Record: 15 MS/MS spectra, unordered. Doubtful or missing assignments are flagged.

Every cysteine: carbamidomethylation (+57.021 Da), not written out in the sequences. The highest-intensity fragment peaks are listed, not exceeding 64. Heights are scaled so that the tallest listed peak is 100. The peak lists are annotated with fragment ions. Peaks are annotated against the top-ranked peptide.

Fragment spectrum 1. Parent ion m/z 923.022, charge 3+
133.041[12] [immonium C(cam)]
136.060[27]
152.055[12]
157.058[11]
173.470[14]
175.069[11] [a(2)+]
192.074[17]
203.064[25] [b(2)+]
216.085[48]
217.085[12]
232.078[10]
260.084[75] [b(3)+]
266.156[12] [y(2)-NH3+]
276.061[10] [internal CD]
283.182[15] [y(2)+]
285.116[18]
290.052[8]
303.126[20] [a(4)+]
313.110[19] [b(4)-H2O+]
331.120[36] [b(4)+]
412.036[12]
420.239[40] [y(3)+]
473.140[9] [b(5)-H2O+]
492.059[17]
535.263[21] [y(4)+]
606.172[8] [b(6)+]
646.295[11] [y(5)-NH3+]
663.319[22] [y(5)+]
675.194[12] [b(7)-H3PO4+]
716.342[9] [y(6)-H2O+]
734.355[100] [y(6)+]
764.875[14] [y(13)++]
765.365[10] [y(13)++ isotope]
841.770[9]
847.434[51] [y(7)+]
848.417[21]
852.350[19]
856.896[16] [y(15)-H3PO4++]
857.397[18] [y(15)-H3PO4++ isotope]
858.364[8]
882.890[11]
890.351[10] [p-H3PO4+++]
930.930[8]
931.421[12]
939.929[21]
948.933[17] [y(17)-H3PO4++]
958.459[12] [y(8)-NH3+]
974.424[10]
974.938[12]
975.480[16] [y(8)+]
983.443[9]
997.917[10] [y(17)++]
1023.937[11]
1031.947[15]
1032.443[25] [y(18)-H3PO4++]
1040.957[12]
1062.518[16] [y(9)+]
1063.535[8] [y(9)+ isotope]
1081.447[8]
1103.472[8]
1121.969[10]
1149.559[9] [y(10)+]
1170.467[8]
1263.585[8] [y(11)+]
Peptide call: SDGACDS(+79.97)PSS(+79.97)DK(+8.01)ENSSQIAQDHQK(+8.01)
Estimated probability: 80%
Other candidates: SDGACDS(+79.97)PS(+79.97)SDK(+8.01)ENSSQIAQDHQK(+8.01) (prob. 15%)
Organism: Homo sapiens | Precursor neutral mass: 2766.044 Da

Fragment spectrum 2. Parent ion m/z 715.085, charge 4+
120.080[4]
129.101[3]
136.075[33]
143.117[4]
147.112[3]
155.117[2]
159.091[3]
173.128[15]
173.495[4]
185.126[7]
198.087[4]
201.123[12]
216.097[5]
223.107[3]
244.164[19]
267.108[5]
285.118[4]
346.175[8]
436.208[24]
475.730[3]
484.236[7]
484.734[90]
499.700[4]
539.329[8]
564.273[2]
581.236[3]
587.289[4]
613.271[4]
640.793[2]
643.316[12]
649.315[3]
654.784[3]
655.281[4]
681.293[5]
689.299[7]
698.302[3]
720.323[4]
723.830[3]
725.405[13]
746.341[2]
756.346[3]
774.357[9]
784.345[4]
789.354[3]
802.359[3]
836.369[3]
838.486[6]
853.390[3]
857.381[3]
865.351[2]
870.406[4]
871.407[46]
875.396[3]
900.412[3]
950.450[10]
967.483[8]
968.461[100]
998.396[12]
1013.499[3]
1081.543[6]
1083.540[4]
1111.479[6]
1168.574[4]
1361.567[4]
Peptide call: no peptide assigned
Precursor neutral mass: 2856.311 Da

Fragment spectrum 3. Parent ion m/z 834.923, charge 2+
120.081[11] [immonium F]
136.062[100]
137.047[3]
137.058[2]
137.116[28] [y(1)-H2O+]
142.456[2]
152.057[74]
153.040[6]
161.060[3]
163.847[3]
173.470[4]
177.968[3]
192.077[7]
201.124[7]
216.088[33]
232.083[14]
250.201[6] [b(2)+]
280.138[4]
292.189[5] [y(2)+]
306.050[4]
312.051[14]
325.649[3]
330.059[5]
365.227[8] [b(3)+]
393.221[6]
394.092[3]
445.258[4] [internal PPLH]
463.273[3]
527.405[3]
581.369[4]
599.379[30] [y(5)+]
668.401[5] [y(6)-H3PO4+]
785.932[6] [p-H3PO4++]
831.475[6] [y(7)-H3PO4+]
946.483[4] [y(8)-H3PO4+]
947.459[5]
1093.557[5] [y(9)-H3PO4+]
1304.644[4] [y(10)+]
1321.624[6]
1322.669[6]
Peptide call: LK(+8.01)DLFDYS(+79.97)PPLHK(+8.01)
Estimated probability: 99%
Backbone bonds with an ion: 4 of 12 | Organism: Homo sapiens | Precursor neutral mass: 1667.831 Da

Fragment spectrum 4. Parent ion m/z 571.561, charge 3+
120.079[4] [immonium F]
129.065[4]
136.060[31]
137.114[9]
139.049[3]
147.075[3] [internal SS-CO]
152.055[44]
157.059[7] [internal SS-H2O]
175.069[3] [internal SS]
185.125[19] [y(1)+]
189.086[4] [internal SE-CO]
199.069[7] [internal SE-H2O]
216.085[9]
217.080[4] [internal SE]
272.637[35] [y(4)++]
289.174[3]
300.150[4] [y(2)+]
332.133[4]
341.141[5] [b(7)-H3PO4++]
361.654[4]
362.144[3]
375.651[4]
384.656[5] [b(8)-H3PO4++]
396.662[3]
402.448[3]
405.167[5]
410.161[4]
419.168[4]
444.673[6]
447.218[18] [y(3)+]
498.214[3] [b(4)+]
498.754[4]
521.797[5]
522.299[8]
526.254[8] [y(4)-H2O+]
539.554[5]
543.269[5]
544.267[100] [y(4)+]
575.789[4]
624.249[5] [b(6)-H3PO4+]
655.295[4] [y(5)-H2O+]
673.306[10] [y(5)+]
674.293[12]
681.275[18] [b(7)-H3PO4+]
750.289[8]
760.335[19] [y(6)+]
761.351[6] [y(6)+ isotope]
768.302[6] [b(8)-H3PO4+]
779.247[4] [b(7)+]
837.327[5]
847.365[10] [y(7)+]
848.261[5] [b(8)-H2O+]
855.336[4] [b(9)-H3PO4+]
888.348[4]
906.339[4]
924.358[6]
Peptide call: ER(+10.01)SDS(+79.97)GGSSSEPFDR(+10.01)
Estimated probability: 85%
Other candidates: ER(+10.01)S(+79.97)DSGGSSSEPFDR(+10.01) (prob. 10%)
Backbone bonds with an ion: 9 of 14 | Organism: Homo sapiens | Precursor neutral mass: 1711.661 Da

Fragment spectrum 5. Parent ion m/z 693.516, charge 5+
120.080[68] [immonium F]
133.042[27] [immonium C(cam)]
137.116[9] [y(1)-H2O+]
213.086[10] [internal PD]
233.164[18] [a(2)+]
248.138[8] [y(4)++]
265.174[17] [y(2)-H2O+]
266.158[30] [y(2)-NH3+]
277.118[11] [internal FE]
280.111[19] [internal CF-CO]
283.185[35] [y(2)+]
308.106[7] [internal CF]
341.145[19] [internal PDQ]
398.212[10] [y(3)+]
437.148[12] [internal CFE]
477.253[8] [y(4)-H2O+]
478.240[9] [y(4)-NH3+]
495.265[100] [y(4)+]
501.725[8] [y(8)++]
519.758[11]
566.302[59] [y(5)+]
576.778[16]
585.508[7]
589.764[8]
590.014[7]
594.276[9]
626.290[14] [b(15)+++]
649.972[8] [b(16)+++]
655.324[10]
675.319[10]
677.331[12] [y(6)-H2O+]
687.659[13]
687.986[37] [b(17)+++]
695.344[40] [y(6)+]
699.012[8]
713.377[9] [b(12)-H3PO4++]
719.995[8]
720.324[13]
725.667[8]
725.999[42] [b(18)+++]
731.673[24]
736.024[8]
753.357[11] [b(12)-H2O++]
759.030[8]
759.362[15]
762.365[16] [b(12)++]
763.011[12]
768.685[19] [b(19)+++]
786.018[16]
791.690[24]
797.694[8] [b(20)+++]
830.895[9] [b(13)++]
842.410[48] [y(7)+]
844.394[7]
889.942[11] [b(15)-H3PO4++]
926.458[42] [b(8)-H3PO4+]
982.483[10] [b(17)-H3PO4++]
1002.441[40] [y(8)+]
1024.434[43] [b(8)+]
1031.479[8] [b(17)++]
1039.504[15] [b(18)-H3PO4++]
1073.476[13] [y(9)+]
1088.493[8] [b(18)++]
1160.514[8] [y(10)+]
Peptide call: FLS(+79.97)R(+10.01)SVEDVR(+10.01)PHHTDANNQSACFEAPDQK(+8.01)
Estimated probability: 55%
Other candidates: FLSR(+10.01)S(+79.97)VEDVR(+10.01)PHHTDANNQSACFEAPDQK(+8.01) (prob. 40%)
Organism: Homo sapiens | Precursor neutral mass: 3462.544 Da

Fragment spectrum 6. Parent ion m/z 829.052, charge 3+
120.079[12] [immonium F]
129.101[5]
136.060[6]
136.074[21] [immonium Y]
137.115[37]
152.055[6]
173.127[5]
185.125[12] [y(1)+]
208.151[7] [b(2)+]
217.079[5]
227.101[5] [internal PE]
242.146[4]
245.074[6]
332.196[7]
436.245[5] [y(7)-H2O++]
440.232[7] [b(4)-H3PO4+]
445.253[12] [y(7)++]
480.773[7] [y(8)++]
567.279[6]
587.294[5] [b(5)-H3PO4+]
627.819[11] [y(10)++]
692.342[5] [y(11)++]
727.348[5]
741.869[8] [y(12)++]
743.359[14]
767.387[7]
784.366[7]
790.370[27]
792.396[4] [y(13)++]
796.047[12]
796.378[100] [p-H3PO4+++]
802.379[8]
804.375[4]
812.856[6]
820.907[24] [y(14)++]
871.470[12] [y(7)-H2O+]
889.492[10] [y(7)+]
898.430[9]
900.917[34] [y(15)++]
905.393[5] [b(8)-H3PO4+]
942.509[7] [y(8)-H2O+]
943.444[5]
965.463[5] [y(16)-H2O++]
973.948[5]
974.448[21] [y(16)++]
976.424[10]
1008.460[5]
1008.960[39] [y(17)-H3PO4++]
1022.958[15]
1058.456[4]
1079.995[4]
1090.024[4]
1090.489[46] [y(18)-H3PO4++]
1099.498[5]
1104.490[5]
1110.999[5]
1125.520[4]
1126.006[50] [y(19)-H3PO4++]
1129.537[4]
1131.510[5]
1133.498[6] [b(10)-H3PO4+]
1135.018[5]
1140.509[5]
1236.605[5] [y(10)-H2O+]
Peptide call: K(+8.01)AYS(+79.97)FCGTVEYMAPEVVNR(+10.01)R(+10.01)
Estimated probability: 99%
Backbone bonds with an ion: 11 of 19 | Precursor neutral mass: 2484.134 Da

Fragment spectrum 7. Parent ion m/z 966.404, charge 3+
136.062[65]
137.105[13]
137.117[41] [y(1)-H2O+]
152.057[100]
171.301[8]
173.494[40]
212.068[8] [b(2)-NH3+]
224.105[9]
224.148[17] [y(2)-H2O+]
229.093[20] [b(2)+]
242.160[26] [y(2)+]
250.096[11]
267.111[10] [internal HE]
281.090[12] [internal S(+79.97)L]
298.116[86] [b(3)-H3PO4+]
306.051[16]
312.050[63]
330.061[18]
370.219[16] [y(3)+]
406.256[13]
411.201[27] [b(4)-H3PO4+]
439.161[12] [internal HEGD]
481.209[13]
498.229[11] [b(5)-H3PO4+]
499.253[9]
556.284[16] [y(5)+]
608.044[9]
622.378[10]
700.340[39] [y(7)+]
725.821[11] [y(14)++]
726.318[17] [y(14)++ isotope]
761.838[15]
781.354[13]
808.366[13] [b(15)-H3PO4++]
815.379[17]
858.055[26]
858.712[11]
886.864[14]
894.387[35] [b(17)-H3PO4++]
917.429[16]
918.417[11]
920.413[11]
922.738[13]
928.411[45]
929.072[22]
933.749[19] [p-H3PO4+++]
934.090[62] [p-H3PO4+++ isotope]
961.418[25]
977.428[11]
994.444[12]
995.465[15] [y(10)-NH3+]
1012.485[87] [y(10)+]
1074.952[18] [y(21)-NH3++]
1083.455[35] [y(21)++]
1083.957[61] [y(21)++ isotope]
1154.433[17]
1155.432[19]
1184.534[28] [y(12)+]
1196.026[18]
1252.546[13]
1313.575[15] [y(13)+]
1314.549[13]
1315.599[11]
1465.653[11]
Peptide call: NNS(+79.97)LSK(+8.01)PDDSTEAHEGDPTNGSGEQSK(+8.01)
Estimated probability: 85%
Other candidates: NNSLS(+79.97)K(+8.01)PDDSTEAHEGDPTNGSGEQSK(+8.01) (prob. 15%)
Backbone bonds with an ion: 10 of 26 | Organism: Homo sapiens | Precursor neutral mass: 2896.190 Da

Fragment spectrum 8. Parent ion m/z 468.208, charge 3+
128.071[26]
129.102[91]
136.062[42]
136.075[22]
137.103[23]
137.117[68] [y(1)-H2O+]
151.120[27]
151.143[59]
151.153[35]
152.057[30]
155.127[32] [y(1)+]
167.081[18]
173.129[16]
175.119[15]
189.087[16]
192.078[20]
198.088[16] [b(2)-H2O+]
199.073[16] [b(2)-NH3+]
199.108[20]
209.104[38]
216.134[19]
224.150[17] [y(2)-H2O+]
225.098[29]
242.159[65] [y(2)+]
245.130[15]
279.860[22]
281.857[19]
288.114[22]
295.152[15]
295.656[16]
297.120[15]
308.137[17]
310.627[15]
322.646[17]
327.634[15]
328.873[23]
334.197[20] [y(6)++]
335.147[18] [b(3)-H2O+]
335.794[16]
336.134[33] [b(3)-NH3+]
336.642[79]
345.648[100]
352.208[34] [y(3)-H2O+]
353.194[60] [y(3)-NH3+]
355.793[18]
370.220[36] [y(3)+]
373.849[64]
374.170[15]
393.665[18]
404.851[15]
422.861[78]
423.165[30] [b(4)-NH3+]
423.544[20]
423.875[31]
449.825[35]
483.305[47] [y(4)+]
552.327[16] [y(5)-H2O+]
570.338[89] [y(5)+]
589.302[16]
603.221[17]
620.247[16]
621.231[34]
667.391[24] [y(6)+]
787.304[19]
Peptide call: QSHSES(+79.97)PSLQSK(+8.01)
Estimated probability: 95%
Backbone bonds with an ion: 6 of 11 | Organism: Homo sapiens | Precursor neutral mass: 1401.602 Da

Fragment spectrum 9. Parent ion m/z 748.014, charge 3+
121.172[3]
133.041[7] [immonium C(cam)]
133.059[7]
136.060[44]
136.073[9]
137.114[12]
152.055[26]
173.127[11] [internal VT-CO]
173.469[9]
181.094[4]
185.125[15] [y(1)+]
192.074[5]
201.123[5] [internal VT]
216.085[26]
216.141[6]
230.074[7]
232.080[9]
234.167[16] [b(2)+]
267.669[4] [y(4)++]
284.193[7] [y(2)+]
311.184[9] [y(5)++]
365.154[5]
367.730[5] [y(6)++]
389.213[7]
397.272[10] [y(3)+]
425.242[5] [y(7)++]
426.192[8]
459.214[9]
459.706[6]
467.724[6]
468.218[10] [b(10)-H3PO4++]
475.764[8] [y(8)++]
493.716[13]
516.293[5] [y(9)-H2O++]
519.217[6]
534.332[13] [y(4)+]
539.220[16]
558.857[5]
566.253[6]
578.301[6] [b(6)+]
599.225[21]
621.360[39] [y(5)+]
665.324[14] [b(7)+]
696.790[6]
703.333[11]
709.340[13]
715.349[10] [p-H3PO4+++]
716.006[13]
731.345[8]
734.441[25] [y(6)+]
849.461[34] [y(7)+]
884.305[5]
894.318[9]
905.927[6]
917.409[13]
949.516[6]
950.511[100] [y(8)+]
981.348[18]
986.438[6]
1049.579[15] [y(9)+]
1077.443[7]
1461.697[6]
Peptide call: K(+8.01)PTDGASSS(+79.97)NCVTDISHLVR(+10.01)
Estimated probability: 50%
Other candidates: K(+8.01)PTDGASS(+79.97)SNCVTDISHLVR(+10.01) (prob. 40%); K(+8.01)PTDGAS(+79.97)SSNCVTDISHLVR(+10.01) (prob. 5%)
Organism: Homo sapiens | Precursor neutral mass: 2241.020 Da

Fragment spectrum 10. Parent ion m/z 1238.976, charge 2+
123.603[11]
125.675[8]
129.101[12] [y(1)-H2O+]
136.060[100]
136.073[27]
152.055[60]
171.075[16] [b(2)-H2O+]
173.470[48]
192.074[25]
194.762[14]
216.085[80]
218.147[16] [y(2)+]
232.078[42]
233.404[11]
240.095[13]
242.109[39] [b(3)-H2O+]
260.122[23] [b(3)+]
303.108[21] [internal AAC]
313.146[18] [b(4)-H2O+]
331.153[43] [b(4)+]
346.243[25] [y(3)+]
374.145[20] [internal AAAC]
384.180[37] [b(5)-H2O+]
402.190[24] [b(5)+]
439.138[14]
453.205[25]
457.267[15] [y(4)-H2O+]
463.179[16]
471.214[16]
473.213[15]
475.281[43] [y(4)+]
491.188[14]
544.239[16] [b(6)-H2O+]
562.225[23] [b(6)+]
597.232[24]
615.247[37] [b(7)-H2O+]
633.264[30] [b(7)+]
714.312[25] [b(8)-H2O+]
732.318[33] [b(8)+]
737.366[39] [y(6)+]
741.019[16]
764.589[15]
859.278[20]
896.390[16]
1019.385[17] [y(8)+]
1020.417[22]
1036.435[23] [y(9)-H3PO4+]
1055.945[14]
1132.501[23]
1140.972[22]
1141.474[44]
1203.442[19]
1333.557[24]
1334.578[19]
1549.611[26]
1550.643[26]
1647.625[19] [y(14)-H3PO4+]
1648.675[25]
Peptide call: TSAAACAVTDLS(+79.97)DDS(+79.97)DFDEKAK
Estimated probability: 70%
Other candidates: TSAAACAVT(+79.97)DLSDDS(+79.97)DFDEKAK (prob. 30%)
Organism: Homo sapiens | Precursor neutral mass: 2475.937 Da

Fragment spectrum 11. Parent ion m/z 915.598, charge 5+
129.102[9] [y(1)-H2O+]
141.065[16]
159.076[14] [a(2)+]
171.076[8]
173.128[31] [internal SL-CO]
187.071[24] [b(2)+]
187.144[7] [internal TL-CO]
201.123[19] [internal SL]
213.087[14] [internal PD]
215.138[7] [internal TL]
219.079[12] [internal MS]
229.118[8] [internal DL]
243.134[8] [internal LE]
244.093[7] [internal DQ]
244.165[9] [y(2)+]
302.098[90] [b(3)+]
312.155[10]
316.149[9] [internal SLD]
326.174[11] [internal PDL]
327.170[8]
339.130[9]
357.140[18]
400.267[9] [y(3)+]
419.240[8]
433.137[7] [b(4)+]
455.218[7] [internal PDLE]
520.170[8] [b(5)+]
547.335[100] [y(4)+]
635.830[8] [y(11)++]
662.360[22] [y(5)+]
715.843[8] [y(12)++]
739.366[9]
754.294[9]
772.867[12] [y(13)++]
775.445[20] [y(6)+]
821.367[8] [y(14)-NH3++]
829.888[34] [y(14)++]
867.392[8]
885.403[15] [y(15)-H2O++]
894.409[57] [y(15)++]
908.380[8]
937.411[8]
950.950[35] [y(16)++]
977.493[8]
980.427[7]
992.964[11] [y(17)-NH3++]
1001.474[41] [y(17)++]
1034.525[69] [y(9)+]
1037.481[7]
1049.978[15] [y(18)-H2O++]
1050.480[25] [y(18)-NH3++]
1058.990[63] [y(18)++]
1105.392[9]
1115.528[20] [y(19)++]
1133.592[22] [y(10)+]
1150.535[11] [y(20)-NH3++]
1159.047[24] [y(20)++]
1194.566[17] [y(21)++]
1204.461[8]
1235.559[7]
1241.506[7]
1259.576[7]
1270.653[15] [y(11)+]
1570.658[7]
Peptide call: ADDMSDDQGTSVQSKS(+79.97)PDLEASLDTLENNCHVGSDIDFRPK
Estimated probability: 65%
Other candidates: ADDMSDDQGTSVQS(+79.97)KSPDLEASLDTLENNCHVGSDIDFRPK (prob. 15%); ADDMSDDQGTS(+79.97)VQSKSPDLEASLDTLENNCHVGSDIDFRPK (prob. 10%); ADDMSDDQGT(+79.97)SVQSKSPDLEASLDTLENNCHVGSDIDFRPK (prob. 5%)
Organism: Homo sapiens | Precursor neutral mass: 4572.954 Da

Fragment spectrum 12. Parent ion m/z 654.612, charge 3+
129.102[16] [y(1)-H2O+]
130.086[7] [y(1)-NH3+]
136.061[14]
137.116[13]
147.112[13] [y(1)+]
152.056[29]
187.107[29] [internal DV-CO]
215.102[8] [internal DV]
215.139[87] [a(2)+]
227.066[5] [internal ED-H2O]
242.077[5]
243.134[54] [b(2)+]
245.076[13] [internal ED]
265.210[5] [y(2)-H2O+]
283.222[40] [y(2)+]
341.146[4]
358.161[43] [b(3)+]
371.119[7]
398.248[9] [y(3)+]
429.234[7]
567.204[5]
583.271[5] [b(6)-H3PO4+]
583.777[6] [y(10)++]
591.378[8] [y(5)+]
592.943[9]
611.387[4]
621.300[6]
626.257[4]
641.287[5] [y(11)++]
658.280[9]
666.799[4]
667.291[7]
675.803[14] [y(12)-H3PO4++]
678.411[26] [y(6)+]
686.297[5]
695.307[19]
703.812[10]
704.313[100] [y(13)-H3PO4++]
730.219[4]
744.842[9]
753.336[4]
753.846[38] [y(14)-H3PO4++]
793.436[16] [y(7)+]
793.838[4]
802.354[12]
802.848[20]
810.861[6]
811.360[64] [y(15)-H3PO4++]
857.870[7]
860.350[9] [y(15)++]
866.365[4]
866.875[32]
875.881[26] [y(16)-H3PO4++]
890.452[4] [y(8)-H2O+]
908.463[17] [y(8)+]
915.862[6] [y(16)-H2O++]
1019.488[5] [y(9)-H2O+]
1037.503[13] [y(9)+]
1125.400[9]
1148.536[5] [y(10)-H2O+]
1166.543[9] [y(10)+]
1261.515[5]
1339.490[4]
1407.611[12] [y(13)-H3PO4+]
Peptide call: IEDVGS(+79.97)DEEDDSGK(+8.01)DK(+8.01)K
Estimated probability: 99%
Backbone bonds with an ion: 12 of 16 | Precursor neutral mass: 1960.814 Da

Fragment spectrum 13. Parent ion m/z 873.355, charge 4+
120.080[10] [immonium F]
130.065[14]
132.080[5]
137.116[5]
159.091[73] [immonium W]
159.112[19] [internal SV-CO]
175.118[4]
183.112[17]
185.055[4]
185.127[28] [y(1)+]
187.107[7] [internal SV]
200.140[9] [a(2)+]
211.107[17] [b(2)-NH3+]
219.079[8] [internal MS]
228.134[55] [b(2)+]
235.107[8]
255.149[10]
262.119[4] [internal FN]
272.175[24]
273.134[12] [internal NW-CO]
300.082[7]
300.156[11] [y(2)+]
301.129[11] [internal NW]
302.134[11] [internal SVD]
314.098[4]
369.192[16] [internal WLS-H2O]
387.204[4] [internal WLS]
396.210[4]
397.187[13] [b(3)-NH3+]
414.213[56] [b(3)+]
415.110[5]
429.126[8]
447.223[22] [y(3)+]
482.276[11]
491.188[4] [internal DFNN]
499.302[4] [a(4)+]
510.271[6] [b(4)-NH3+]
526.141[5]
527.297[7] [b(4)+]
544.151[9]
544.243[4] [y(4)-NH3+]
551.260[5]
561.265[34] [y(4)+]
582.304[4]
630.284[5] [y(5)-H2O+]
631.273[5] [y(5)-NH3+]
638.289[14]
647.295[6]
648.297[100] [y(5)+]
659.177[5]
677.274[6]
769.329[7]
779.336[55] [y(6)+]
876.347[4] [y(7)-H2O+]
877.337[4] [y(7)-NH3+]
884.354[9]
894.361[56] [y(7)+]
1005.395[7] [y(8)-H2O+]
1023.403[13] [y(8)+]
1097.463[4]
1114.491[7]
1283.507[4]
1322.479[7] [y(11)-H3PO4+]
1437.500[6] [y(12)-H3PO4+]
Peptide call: LNWLSVDFNNWK(+8.01)DWEDDS(+79.97)DEDMSNFDR(+10.01)
Estimated probability: 95%
Backbone bonds with an ion: 11 of 26 | Organism: Homo sapiens | Precursor neutral mass: 3489.391 Da

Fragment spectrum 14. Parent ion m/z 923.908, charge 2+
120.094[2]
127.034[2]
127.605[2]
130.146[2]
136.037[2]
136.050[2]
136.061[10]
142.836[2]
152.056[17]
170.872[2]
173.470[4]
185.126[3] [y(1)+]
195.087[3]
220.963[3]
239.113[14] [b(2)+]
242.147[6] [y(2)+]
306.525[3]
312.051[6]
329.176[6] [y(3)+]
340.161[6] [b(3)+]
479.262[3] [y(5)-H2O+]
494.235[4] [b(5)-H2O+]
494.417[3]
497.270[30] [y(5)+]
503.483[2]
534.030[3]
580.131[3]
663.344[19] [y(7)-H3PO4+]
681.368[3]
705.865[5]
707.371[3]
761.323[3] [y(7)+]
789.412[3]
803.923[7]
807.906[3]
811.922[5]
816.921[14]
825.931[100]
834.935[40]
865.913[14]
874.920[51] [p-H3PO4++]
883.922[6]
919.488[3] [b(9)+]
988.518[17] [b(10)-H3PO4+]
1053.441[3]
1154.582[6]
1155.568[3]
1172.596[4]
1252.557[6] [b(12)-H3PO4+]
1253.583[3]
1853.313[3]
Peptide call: THTTALAGR(+10.01)S(+79.97)PS(+79.97)PASGR(+10.01)
Estimated probability: 98%
Backbone bonds with an ion: 8 of 16 | Organism: Homo sapiens | Precursor neutral mass: 1845.801 Da

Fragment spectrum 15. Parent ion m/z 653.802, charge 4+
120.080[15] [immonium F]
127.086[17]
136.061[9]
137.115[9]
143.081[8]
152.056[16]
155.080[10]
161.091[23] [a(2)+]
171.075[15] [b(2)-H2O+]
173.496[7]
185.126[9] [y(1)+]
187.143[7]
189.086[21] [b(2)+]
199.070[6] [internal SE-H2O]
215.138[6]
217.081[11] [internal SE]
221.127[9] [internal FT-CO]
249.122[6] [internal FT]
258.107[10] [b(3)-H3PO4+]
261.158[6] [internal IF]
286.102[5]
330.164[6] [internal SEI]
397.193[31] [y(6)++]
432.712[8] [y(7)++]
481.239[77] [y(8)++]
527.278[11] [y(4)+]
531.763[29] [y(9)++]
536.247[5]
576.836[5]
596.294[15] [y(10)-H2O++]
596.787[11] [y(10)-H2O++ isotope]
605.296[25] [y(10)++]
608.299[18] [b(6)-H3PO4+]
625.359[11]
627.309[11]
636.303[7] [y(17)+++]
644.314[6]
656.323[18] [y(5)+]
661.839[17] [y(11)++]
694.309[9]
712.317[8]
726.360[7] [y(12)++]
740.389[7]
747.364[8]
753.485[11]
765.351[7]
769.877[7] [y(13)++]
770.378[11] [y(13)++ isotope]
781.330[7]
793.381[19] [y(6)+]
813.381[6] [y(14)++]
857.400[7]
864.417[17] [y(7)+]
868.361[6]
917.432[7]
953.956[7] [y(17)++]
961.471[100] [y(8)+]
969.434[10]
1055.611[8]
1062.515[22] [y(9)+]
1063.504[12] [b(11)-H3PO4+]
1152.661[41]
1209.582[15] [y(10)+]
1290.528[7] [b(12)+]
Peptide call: TSS(+79.97)PR(+10.01)SPPSSSEIFTPAHEENVR(+10.01)
Estimated probability: 55%
Other candidates: TSSPR(+10.01)S(+79.97)PPSSSEIFTPAHEENVR(+10.01) (prob. 35%)
Organism: Homo sapiens | Precursor neutral mass: 2611.179 Da

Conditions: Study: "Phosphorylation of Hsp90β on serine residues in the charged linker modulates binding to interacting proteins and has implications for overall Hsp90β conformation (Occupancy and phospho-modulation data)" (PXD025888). Taxon: Homo sapiens. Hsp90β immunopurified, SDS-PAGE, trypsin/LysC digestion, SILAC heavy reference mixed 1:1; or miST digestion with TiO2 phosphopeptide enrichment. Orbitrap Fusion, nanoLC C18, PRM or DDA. The instrument was Orbitrap Fusion.